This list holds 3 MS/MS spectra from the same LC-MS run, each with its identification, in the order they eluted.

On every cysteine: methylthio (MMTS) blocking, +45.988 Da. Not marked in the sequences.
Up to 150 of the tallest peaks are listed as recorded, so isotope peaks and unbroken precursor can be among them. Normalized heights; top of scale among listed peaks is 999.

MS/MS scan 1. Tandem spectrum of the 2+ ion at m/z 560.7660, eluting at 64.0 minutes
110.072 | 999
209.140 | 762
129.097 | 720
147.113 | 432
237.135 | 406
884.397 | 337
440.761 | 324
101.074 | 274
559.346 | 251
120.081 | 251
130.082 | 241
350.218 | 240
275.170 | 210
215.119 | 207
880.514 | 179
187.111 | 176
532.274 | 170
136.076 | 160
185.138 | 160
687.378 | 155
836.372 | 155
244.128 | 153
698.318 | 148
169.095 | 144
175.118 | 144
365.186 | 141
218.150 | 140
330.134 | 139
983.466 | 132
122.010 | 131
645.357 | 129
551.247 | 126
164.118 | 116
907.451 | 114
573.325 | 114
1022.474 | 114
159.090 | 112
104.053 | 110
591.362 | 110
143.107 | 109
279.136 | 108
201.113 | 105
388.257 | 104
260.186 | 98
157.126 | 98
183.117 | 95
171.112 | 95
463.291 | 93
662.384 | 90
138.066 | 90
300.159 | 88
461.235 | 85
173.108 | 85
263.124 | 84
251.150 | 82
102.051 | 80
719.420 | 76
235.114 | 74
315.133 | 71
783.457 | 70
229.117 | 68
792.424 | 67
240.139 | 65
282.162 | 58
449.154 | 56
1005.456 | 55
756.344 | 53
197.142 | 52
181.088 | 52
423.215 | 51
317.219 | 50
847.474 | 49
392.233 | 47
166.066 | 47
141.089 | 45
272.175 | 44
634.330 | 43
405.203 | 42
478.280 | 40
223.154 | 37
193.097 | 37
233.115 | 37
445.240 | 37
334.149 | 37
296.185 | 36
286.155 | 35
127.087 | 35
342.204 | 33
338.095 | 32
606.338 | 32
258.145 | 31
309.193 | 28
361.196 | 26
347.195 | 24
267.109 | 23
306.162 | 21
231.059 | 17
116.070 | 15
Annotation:
- y1, 147.113
- y3, 365.186
- y5, 551.247
- y6, 698.318
- y7, 884.397
- y8, 983.466
- b2, 237.135
- b3, 423.215
- b6, 756.344
- b3-H2O, 405.203
- a2, 209.140
- M immonium, 104.053
- H immonium, 110.072
- F immonium, 120.081
- W immonium, 159.090
First choice: HVWFGESMK
Reliability: 99%
Runners-up: -
Bond coverage: 6 of 8

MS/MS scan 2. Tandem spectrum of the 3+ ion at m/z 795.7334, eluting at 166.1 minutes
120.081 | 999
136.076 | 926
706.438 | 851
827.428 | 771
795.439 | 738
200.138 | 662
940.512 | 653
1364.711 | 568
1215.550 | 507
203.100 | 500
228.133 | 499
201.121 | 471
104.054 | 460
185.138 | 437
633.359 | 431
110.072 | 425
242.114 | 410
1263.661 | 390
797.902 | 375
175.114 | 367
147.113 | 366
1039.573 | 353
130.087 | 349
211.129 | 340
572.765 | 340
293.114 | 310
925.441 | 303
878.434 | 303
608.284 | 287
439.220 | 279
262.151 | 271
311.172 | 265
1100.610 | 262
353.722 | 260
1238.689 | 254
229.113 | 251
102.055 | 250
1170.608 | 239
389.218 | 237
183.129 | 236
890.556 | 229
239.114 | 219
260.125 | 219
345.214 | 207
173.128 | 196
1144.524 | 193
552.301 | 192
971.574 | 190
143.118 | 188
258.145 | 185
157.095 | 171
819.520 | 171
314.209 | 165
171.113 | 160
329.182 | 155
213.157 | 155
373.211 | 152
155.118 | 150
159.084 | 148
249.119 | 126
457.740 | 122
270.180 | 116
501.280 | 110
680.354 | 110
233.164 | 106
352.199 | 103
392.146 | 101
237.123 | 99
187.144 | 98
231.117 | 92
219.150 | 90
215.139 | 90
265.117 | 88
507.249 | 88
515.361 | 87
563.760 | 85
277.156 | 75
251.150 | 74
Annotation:
- y1, 147.113
- y3, 439.220
- y4, 552.301
- y5, 680.354
- y6, 827.428
- y7, 940.512
- y8, 1039.573
- y9, 1170.608
- b10, 1144.524
- b10^2, 572.765
- b11, 1215.550
- b11^2, 608.284
- y1-NH3, 130.087
- y2-H2O, 258.145
- b8-NH3, 925.441
- b10-H2O^2, 563.760
- int. IFQ, 389.218
- E immonium, 102.055
- M immonium, 104.054
- H immonium, 110.072
- F immonium, 120.081
- Y immonium, 136.076
First choice: VNHLYSDLSDAMVIFQLYEK
Reliability: 90%
Runners-up: -
Bond coverage: 9 of 19

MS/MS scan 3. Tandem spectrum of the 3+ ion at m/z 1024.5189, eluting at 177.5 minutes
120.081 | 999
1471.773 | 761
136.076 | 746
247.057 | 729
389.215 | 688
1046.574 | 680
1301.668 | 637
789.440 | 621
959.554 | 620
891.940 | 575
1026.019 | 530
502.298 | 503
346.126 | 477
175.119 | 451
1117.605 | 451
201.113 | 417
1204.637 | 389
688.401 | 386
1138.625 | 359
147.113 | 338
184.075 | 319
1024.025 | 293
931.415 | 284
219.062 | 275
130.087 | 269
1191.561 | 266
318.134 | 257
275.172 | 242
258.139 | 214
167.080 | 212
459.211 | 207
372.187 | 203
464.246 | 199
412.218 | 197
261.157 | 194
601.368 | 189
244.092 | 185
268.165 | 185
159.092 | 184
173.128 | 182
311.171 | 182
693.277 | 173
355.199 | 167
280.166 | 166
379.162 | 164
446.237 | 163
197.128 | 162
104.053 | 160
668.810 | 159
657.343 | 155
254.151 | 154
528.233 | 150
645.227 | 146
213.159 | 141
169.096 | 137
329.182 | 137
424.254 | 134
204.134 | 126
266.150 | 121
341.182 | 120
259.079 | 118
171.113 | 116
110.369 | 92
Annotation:
- y1, 147.113
- y2, 275.172
- y3, 389.215
- y4, 502.298
- y5, 601.368
- y6, 688.401
- y7, 789.440
- y9, 959.554
- y10, 1046.574
- y11, 1117.605
- y12, 1204.637
- b4, 379.162
- y1-NH3, 130.087
- y3-NH3, 372.187
- b9-H2O, 931.415
- b11-H2O, 1191.561
- int. GI, 171.113
- int. VL, 213.159
- int. PC-CO, 219.062
- int. EN, 244.092
- int. PC, 247.057
- int. ASGL, 329.182
- int. PCV, 346.126
- int. LPCV, 459.211
- F immonium, 120.081
- Y immonium, 136.076
First choice: GTYGIENDVFLSLPCVLSASGLTSVINQK
Reliability: 90%
Runners-up: -
Bond coverage: 12 of 28

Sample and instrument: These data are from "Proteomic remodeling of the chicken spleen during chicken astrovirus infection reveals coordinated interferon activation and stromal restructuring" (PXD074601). Organism: Gallus gallus. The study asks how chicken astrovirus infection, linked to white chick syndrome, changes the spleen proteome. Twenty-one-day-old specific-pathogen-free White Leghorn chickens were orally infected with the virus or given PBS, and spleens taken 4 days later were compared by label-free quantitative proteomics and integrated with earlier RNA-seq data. Cleavage enzyme: trypsin. Note that the instrument was Q Exactive.